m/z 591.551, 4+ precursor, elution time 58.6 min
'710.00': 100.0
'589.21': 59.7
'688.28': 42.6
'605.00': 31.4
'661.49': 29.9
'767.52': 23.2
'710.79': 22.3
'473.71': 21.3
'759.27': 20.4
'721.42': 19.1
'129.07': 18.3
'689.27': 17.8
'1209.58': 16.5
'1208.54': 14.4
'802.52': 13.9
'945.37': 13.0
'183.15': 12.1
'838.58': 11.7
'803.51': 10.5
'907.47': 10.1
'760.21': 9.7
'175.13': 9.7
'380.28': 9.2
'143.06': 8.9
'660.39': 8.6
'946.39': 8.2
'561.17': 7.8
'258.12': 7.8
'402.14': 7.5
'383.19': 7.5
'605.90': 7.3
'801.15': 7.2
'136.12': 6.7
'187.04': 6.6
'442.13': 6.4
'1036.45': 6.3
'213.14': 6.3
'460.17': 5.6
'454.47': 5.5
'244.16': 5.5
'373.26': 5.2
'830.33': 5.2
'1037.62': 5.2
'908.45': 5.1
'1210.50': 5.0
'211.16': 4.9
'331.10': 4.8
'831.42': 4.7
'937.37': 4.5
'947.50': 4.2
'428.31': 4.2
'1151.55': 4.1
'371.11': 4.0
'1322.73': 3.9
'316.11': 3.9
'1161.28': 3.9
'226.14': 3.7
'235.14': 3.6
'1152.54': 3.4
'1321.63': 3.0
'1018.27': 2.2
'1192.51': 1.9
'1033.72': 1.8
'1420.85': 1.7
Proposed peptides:
#1 RMATEVAADPLGDEWKGYVVR (confident)
Chemical formula: C104H163N29O32S | Calculated mass: 2362.1740 Da | Bonds covered: 14 of 20 | Taxon: Xenopus laevis | Order not fixed by the main ion series: R1-T4, K16-Y18
What each peak is: a1 (129.07), imm. Y (136.12), y1 (175.13), y3 2+ (187.04), a3 (331.10), y3 (373.26), b7 2+ (380.28), b4-H2O (442.13), b4 (460.17), y12 3+ or b9 2+ (473.71), b5 (589.21), y10 2+ (605.00), a6 (660.39), y11 2+ (661.49), b6 (688.28), b6 isotope (689.27), y12 2+ (710.00), y6 (721.42), b7 (759.27), b7 isotope (760.21), y13 2+ (767.52), b8 (830.33), y15 2+ (838.58), y7 (907.47), y7 isotope (908.45), b9 (945.37), b9 isotope (946.39), y8 (1036.45), y8 isotope (1037.62), y9 (1151.55), y9 isotope (1152.54), y10 (1208.54), y11 (1321.63)

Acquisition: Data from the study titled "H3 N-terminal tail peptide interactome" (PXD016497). The sample originates from Xenopus laevis. Conditions of this sample: material: egg extract; extract: biotinylated H3.3 N-terminal tail peptide pull-down, streptavidin beads. The proteins were cleaved with trypsin. Instrument and fragmentation method: Orbitrap Fusion, HCD. Expect fragment mass errors of up to 0.5 m/z.